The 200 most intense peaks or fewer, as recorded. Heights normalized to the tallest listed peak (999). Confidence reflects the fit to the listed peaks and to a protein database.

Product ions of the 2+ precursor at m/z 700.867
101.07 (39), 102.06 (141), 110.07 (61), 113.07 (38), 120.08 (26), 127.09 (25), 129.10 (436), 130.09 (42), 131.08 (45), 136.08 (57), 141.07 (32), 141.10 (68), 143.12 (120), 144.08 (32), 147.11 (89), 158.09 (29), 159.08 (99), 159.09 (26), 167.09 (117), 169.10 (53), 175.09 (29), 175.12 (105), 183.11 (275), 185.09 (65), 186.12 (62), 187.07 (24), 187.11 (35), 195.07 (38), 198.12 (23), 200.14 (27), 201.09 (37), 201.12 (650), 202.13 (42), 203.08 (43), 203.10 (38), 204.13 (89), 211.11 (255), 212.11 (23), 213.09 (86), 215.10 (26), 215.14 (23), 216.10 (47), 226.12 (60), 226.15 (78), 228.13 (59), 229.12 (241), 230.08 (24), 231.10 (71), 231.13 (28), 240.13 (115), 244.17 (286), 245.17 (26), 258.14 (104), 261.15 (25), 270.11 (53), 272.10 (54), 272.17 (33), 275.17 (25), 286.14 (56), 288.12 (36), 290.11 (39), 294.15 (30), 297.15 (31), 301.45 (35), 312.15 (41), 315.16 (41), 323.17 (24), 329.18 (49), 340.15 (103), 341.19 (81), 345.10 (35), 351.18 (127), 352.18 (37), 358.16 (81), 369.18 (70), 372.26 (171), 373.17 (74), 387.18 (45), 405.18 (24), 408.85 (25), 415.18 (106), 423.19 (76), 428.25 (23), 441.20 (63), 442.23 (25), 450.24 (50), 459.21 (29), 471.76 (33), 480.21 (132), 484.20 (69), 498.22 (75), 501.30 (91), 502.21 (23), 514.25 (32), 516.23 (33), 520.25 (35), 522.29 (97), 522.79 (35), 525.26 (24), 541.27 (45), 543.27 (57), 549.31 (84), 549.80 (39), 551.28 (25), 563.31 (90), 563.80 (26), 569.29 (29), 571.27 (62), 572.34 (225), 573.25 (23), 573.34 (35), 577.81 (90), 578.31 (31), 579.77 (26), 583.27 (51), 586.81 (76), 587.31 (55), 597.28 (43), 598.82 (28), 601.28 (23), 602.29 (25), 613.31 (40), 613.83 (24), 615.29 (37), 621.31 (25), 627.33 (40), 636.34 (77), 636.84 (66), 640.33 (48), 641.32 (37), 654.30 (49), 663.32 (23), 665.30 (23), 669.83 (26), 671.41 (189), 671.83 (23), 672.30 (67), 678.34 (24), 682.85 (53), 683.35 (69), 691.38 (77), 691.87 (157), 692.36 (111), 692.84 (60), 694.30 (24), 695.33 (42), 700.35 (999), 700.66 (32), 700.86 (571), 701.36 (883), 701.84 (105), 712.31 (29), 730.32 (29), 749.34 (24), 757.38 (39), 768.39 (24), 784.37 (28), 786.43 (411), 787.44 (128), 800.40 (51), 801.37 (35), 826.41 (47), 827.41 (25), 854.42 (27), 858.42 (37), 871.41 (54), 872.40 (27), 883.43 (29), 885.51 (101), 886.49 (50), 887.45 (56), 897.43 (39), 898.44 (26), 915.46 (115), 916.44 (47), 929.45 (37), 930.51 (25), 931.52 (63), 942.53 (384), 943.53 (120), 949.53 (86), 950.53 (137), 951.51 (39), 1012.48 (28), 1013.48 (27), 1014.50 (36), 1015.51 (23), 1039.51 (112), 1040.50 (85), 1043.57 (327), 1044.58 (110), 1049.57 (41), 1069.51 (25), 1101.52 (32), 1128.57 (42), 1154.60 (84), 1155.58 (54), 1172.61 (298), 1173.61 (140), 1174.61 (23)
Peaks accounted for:
147.11: y1
244.17: y2
372.26: y3
501.30: y4
572.34: y5
671.41: y6
786.43: y7
885.51: y8
942.53: y9
471.76: y9 2+
1043.57: y10
522.29: y10 2+
1172.61: y11
586.81: y11 2+
636.34: y12 2+
229.12: b2
358.16: b3
459.21: b4
516.23: b5
615.29: b6
730.32: b7
129.10: y1-H2O
130.09: y1-NH3
226.15: y2-H2O
1154.60: y11-H2O
1155.58: y11-NH3
577.81: y11-H2O 2+
211.11: b2-H2O
340.15: b3-H2O
441.20: b4-H2O
498.22: b5-H2O
712.31: b7-H2O
102.06: a1
201.12: a2
587.31: a6
691.87: precursor-H2O 2+
131.08: int(TG-CO)
141.07: int(TG-H2O)
159.08: int(TG)
187.11: int(VD-CO)
201.09: int(AE)
203.10: int(ET-CO)
213.09: int(ET-H2O)
215.10: int(VD)
231.10: int(ET)
240.13: int(EK-H2O)
258.14: int(EK)
270.11: int(ETG-H2O)
286.14: int(DVA)
288.12: int(ETG)
329.18: int(AEK)
373.17: int(TGVD)
415.18: int(DVAE)
428.25: int(VAEK)
202.13: a2 iso1
245.17: y2 iso1
578.31: y11-H2O 2+ iso1
636.84: y12 2+ iso1
692.36: precursor-H2O 2+ iso1
787.44: y7 iso1
943.53: y9 iso1
1044.58: y10 iso1
1173.61: y11 iso1
1174.61: y11 iso2
What it could be:
#1 EVETGVDVAEKPK (prob. 99%)
Chemical formula: C60H101N15O23; Monoisotopic mass: 1399.7195 Da; Matched intensity: 46%; Bond coverage: 12 of 12; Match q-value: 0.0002

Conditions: Sample origin: Equus caballus. Conditions of this sample: material: embryo (conceptus). The peptides come from proteins digested with trypsin. Fragmentation: HCD; instrument: Q Exactive HF.